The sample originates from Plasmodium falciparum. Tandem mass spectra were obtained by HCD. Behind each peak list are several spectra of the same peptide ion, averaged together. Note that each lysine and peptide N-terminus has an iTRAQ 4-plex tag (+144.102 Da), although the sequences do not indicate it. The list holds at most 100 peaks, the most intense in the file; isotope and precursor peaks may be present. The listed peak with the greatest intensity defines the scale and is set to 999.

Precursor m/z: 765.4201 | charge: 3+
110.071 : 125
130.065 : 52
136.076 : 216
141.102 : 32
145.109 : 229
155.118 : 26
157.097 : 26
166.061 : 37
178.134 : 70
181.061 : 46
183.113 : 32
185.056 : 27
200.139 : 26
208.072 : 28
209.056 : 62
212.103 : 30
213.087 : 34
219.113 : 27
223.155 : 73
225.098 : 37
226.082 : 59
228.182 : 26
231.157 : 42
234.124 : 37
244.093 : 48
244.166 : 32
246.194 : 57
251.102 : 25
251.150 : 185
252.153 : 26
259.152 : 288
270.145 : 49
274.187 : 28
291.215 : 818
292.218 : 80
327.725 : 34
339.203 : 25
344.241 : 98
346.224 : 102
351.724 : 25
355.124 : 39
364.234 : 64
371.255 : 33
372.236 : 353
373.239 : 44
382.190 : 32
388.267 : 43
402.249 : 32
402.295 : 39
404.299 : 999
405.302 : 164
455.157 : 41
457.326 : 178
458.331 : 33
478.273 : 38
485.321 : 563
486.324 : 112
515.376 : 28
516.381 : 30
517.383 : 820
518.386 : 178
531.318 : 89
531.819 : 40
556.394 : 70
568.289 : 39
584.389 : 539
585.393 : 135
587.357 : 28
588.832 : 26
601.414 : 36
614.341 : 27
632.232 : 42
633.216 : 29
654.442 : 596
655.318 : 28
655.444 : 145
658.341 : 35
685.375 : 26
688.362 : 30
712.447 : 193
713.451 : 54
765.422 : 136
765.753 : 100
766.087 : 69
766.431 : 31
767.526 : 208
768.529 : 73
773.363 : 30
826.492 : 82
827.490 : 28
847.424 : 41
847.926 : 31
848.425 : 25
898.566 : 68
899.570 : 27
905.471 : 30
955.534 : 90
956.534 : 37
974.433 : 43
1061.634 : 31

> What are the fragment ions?
- y1, 291.215
- y2, 404.299
- y3, 517.383
- y4, 654.442
- y4^2+, 327.725
- y5, 767.526
- y6, 898.566
- y7, 1061.634
- y7^2+, 531.318
- y8^2+, 588.832
- y13^2+, 905.471
- b1, 259.152
- b2, 372.236
- b3, 485.321
- b4, 584.389
- b5, 712.447
- b6, 826.492
- b7, 955.534
- y1-NH3, 274.187
- y12-NH3^2+, 847.424
- a1, 231.157
- a2, 344.241
- a3, 457.326
- a4, 556.394
- p^3+, 765.422
- int(LH-CO), 223.155
- int(NE-H2O), 226.082
- int(NE), 244.093
- int(LH), 251.150
- int(LHL), 364.234
- int(MLH), 382.190
- immonium H, 110.071
- immonium Y, 136.076
- intact tag, 145.109
- int(LH) M+1, 252.153
- y1 M+1, 292.218
- b2 M+1, 373.239
- y2 M+1, 405.302
- a3 M+1, 458.331
- b3 M+1, 486.324
- y3 M+1, 518.386
- y7^2+ M+1, 531.819
- b4 M+1, 585.393
- y4 M+1, 655.444
- b5 M+1, 713.451
- p^3+ M+1, 765.753
- p^3+ M+2, 766.087
- p^3+ M+3, 766.431
- y5 M+1, 768.529
- b6 M+1, 827.490
- y12-NH3^2+ M+1, 847.926
- y12-NH3^2+ M+2, 848.425
- y6 M+1, 899.570
- b7 M+1, 956.534

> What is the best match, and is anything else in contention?
1. NILVQNEYDYMLHLIK [0.99]

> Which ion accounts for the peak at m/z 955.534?
The signal at m/z 955.534 corresponds to b7, namely the first 7 residues (NILVQNE), charge 1+.